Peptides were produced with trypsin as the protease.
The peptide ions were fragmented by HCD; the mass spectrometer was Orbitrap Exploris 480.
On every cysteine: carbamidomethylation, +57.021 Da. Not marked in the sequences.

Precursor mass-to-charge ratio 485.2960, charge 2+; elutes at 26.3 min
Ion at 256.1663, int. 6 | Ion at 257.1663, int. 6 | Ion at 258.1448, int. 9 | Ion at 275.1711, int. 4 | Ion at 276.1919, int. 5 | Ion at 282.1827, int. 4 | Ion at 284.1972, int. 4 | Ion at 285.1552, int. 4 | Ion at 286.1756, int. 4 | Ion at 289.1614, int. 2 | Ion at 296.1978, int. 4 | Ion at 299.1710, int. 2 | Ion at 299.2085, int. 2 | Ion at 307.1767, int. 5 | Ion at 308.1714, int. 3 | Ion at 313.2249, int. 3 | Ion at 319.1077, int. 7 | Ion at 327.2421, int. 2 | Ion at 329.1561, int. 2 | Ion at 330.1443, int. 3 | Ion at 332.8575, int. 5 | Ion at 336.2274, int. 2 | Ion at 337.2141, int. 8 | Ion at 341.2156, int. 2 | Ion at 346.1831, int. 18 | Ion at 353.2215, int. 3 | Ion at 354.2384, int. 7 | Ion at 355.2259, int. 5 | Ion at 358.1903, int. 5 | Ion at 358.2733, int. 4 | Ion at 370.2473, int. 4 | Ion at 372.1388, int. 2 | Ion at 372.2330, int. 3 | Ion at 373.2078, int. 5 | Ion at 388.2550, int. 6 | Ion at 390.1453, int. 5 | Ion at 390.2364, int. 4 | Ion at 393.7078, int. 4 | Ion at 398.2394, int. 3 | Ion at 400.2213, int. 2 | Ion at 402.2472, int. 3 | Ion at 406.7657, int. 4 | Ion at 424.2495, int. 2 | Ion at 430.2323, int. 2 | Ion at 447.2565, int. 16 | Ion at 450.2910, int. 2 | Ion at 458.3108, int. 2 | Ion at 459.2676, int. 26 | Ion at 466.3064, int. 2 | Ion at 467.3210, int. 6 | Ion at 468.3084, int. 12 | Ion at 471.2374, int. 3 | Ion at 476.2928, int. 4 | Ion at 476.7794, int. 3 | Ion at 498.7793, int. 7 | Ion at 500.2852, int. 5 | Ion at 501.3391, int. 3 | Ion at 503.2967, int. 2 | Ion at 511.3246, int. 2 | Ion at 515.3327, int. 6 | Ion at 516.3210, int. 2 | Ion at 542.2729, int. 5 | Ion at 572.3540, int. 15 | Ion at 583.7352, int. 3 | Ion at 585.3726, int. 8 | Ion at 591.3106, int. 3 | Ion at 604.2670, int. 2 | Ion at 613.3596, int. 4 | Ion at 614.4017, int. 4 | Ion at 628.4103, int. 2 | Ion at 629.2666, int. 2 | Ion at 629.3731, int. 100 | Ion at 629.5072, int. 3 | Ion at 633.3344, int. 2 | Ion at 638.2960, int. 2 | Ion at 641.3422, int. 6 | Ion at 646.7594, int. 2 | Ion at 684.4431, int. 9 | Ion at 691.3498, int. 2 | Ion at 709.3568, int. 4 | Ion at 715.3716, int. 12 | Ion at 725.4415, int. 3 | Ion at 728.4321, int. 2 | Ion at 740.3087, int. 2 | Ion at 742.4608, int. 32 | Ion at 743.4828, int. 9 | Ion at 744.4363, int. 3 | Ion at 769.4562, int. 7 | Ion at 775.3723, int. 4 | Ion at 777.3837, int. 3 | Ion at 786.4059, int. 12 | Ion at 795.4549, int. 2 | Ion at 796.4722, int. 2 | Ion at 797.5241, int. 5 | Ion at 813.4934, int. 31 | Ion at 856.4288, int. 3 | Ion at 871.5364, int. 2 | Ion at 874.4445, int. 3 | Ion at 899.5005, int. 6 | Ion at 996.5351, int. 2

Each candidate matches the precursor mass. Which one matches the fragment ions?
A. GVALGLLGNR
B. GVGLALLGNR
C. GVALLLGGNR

Which one? A, GVALGLLGNR. Totals of matched b and y ions: 10 for A, 7 for B and 6 for C.

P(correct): 99%
Identified fragments:
629.3731 y6
742.4608 y7
813.4934 y8
459.2676 y4
346.1831 y3
572.3540 y5
476.2928 p-H2O(2+)
284.1972 internal VAL
370.2473 a5
285.1552 internal LGN
313.2249 a4
398.2394 b5
476.7794 p-NH3(2+)
289.1614 y2
341.2156 b4
511.3246 b6
329.1561 y3-NH3
796.4722 y8-NH3
Probably mixed in: EFALPLAPDEAKR, 3+, precursor 486.27. Ions: y4 503.2967, y6 715.3716, y7 786.4059, y8 899.5005